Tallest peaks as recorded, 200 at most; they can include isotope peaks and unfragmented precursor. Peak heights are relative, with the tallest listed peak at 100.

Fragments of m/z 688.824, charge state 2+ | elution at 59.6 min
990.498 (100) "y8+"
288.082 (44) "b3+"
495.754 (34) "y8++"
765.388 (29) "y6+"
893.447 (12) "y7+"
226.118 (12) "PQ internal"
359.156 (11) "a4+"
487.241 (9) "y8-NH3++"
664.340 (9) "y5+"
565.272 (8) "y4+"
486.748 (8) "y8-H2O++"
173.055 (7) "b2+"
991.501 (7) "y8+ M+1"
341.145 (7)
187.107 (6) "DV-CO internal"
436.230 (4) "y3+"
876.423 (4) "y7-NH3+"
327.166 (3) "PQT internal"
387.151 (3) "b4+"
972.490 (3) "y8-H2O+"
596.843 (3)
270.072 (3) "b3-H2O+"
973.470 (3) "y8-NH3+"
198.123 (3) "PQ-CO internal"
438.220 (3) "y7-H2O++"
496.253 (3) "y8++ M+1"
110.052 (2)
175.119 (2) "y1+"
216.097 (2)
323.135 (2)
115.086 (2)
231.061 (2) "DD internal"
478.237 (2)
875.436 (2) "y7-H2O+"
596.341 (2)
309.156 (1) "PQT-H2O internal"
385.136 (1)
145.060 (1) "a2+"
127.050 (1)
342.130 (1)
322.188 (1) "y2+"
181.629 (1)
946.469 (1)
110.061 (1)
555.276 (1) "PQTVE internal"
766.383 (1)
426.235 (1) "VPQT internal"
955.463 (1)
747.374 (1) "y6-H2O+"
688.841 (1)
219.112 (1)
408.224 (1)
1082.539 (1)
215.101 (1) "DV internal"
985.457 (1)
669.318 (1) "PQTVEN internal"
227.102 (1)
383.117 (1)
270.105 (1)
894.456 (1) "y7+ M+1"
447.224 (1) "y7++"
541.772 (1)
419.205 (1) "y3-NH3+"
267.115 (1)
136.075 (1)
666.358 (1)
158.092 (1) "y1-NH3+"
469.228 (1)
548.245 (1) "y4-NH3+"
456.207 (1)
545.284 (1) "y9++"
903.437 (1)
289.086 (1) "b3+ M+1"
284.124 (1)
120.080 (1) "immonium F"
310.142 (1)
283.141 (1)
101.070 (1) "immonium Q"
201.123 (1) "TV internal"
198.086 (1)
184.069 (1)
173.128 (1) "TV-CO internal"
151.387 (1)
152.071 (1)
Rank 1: GDDVPQTVENFR
Match confidence: very high
Backbone bonds with an ion: 10 of 11 | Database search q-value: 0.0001 | Protein's organism: Arabidopsis thaliana | Specificity: one end was not made by the enzyme | Order not shown by the fragments: G1-D2

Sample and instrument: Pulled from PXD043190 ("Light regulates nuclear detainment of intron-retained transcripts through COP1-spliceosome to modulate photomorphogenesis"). Sampled organism(s): Arabidopsis thaliana. Conditions of this sample: genotype: DCS1 overexpression (YFP tag); treatment: immunoprecipitation bait DCS1 (YFP tag). Digest: trypsin. Spectra were recorded on Orbitrap Fusion using HCD fragmentation.